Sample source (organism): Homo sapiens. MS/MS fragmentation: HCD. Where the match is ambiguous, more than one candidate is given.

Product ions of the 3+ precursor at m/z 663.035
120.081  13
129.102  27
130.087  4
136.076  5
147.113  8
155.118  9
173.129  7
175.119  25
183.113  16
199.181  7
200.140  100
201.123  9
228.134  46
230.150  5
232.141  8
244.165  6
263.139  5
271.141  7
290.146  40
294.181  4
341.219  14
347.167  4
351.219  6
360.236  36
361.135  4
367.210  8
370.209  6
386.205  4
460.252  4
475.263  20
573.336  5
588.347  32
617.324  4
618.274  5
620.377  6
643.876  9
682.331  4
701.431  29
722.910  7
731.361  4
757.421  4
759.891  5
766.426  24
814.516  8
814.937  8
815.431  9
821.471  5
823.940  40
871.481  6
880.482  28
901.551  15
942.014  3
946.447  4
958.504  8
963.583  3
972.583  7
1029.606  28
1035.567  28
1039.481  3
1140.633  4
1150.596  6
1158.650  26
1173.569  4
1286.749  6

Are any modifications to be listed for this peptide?
No.

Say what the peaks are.
y1+ +K 147.11, y3+ +GR 360.24, y4+ +D 475.26, y5+ +L 588.35, y6+ +L 701.43, y6++ 351.22, y7+ +I 814.52, y8+ +S 901.55, y9+ +A 972.58, y10+ +G 1029.61, y11+ +E 1158.65, y12+ +K 1286.75, y12++ 643.88, y14++ +GT 722.91, y15++ +S 766.43, y16++ +D 823.94, y17++ +I 880.48, b2+ +NL 228.13, b3+ +I 341.22, b12+ 1173.57, y1-H2O+ 129.10, y1-NH3+ 130.09, y11-H2O+ 1140.63, y15-H2O++ 757.42, y16-H2O++ 814.94, y16-NH3++ 815.43, y17-H2O++ 871.48, a2+ 200.14, internal SI-CO 173.13, internal SI-H2O 183.11, internal SI 201.12, internal TK 230.15, internal DSGT 361.14, internal KEGA 386.21

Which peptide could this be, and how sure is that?
NLIDSGTKEGASILLDGRK
Match confidence: 99%
Other possibilities: none

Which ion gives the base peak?
You are looking at a2+ at m/z 200.140, which corresponds to the first 2 residues (NL), charge 1+, minus CO.

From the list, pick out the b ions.
b2, b3 and b12.